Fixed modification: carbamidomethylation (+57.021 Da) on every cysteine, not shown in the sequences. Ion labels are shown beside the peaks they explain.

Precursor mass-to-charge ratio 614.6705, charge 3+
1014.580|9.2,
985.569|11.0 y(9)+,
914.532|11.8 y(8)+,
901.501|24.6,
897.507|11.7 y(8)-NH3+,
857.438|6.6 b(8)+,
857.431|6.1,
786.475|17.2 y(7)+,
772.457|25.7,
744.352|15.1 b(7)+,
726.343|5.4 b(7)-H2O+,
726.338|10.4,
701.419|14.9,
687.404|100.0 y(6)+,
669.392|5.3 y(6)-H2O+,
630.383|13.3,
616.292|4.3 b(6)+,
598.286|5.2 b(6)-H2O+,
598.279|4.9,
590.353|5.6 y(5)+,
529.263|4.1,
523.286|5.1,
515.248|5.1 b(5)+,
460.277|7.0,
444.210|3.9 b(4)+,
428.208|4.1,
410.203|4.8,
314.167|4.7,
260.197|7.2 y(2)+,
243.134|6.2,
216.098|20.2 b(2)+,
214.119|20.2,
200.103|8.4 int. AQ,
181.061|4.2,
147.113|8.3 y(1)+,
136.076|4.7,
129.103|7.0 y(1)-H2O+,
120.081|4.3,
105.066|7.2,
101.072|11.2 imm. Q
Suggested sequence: SQLDATQLAQVPTQTLK, probability 99%
Mods: none | Formula: C79H136N22O28 | Mass error: +0.1 ppm | Share of listed intensity explained: 59% | Residues whose order the peaks leave open: S1-Q2, L3-D4, T13-T15

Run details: Taxonomy: Trypanosoma brucei. Sample details: material: cells; time: bloodstream form. Digestion: trypsin. MS used: Q Exactive. Multiply charged fragments may be listed at their singly charged m/z, since the data were charge-deconvoluted.